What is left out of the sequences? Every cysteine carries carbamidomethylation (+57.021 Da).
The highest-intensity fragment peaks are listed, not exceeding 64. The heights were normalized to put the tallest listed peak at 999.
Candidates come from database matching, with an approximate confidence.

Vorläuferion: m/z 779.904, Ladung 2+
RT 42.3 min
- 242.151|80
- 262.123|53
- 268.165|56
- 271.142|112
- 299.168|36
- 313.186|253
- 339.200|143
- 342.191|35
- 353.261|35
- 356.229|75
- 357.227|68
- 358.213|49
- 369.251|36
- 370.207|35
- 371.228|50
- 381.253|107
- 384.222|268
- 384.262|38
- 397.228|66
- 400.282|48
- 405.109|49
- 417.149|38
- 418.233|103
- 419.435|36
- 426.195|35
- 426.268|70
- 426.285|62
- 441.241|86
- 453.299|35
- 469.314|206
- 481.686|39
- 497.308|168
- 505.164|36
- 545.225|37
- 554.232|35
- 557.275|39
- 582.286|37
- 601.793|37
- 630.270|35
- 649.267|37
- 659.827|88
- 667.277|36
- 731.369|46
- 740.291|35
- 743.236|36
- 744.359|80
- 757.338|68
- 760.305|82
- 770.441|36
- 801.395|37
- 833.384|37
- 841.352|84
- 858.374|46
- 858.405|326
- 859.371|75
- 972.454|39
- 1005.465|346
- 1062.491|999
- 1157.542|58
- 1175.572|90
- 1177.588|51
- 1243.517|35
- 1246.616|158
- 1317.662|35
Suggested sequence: GALAALGFNYYDVGK, near certain, 99%
Modifications: none
Molecular formula: C73H107N17O21
Intensity explained: 57%
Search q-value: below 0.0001
Source protein: ABC transporter, periplasmic substrate-binding protein, hypothetical (BruAb1_2028, Q57AK5)
Residues: 252-266
Organism: Brucella abortus
Observed mass: 1557.793 Da
Order taken from the database: G1-L3, D12-K15
Peaks accounted for:
b3+ 242.151
b4+ 313.186
a5+ 356.229
internal-LAAL 369.251
b5+ 384.222
y4+ 418.233
a6+ 469.314
b6+ 497.308
y6+ 744.359
y7+ 858.405
y8+ 1005.465
y9+ 1062.491
y10-H2O+ 1157.542
y10+ 1175.572
y11+ 1246.616
y12+ 1317.662

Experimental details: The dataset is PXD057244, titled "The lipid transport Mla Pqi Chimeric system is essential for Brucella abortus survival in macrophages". Material from Brucella abortus was analysed. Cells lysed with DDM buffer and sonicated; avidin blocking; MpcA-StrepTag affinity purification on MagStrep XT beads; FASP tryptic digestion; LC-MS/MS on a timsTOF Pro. Recorded for this sample: material: cell lysate; extract: Strep-tag affinity pull-down of MpcA (MagStrep XT beads). Proteins were digested with trypsin. The mass spectrometer used for acquisition was timsTOF Pro.